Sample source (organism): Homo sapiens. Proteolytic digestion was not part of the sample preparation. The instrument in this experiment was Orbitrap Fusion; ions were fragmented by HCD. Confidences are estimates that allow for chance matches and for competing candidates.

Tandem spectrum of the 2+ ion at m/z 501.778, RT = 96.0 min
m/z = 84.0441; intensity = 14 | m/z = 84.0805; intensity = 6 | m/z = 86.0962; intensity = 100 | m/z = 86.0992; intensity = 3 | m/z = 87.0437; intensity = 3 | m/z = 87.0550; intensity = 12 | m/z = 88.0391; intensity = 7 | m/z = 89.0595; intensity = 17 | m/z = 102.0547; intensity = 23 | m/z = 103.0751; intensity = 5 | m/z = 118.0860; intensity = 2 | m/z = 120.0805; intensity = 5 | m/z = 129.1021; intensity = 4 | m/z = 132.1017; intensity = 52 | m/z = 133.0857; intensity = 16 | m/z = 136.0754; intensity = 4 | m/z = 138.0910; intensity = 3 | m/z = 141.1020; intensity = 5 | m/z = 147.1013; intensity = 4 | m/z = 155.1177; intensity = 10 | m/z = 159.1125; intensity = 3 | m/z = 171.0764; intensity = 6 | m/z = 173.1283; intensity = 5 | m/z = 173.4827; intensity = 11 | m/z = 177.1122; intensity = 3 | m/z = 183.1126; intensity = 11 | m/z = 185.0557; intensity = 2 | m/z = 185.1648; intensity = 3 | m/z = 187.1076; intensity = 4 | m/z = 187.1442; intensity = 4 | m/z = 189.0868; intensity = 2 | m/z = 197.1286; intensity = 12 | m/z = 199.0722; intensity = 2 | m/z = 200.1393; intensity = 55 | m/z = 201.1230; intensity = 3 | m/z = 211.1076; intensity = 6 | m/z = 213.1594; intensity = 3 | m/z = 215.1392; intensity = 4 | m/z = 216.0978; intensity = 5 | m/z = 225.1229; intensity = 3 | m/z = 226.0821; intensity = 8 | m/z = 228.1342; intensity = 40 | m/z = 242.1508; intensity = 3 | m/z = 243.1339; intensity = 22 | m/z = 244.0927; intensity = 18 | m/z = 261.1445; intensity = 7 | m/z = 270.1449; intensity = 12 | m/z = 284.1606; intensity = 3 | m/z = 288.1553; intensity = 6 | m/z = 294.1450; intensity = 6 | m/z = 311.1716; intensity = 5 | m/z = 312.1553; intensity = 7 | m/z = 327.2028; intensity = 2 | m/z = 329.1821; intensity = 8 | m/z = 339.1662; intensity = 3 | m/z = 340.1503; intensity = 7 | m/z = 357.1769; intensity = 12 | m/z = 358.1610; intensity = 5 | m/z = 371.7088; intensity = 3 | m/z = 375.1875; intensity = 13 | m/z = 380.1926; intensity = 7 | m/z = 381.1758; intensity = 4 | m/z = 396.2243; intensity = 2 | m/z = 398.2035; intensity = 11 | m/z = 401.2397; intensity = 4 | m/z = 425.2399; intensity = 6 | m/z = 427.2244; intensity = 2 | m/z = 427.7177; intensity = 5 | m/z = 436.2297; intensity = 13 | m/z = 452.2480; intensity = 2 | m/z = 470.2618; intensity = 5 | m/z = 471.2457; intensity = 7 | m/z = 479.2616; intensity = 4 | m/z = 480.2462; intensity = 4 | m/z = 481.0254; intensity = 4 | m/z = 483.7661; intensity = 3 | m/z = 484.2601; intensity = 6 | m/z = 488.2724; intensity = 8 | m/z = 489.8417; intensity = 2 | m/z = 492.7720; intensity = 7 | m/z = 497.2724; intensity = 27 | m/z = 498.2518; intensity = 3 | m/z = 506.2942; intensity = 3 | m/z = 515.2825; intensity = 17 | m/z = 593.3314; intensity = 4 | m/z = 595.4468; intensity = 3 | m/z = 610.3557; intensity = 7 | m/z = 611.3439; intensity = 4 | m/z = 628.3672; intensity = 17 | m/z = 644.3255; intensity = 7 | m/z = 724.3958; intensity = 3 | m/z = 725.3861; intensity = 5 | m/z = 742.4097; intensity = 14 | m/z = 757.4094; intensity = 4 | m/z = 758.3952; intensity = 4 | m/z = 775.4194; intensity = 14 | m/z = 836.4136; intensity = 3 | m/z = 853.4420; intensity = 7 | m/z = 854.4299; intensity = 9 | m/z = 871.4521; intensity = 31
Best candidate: NLTSVLNEL
Conf.: firm
Lower-ranked matches: -
From protein: Noelin (OLFM1, Q99784)
Precursor neutral mass: 1001.541 Da
Order not shown by the fragments: N1-L2, S4-V5
Labelled peaks: 84.0441 [imm(E-H2O)], 86.0962 [imm(L/I)], 87.0550 [a1], 102.0547 [imm(E)], 132.1017 [y1], 159.1125 [internal SV-CO], 171.0764 [internal TS-H2O], 185.1648 [internal VL-CO], 187.1076 [internal SV], 187.1442 [internal LT-CO], 189.0868 [internal TS], 197.1286 [internal LT-H2O], 200.1393 [a2], 211.1076 [b2-NH3], 213.1594 [internal VL], 215.1392 [internal LT], 216.0978 [internal NE-CO], 226.0821 [internal NE-H2O], 228.1342 [b2], 243.1339 [y2-H2O], 244.0927 [internal NE], 261.1445 [y2], 270.1449 [internal TSV-H2O], 288.1553 [internal TSV], 311.1716 [b3-H2O], 312.1553 [b3-NH3], 327.2028 [internal VLN], 329.1821 [b3], 357.1769 [y3-H2O], 358.1610 [y3-NH3], 375.1875 [y3], 398.2035 [b4-H2O], 401.2397 [internal LTSV], 470.2618 [y4-H2O], 471.2457 [y4-NH3], 488.2724 [y4], 492.7720 [parent-H2O^2+], 497.2724 [b5-H2O], 498.2518 [b5-NH3], 515.2825 [b5], 610.3557 [b6-H2O], 611.3439 [b6-NH3], 628.3672 [b6], 724.3958 [b7-H2O], 725.3861 [b7-NH3], 742.4097 [b7], 757.4094 [y7-H2O], 758.3952 [y7-NH3], 775.4194 [y7], 853.4420 [b8-H2O], 854.4299 [b8-NH3], 871.4521 [b8]